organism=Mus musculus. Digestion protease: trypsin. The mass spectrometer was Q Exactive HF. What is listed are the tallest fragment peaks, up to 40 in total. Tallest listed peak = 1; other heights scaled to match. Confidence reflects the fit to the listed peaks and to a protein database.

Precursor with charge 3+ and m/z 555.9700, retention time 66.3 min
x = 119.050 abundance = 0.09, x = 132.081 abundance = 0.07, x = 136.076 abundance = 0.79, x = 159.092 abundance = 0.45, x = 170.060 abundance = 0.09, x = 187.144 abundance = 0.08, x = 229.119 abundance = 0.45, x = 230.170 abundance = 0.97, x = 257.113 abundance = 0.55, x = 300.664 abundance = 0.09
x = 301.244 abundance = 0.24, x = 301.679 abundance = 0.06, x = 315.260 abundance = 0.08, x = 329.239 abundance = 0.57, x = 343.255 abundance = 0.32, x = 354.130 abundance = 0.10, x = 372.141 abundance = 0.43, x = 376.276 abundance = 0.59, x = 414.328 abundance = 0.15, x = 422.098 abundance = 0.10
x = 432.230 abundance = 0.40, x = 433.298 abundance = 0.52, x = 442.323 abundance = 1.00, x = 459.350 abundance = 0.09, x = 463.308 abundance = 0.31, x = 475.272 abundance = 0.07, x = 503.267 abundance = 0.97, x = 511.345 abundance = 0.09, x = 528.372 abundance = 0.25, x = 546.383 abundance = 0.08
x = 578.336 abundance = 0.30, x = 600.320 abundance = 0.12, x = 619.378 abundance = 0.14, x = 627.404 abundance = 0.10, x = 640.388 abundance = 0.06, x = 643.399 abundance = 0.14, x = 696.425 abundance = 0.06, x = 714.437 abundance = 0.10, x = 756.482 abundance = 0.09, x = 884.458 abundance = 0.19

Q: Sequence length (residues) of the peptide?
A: 10 amino acid residues.

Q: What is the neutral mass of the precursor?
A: First m/z − 1.00728, then × 3: 1664.888 Da.

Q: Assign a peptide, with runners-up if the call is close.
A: [+229.1629]-LVPDDDYWGK[+229.1629] 99%

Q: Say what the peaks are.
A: 442.323 -> b2, 230.170 -> intact tag, 136.076 -> immonium Y, 376.276 -> y1, 433.298 -> y2, 159.092 -> immonium W, 343.255 -> b1, 884.458 -> b6, 414.328 -> a2, 619.378 -> y3, 315.260 -> a1, 301.679 -> y3-NH3^2

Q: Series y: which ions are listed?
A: y1, y2 and y3.

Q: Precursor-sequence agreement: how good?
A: m/z calculated: 555.9678. Resulting error: +4.0 ppm.

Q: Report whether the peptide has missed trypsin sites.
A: No, none.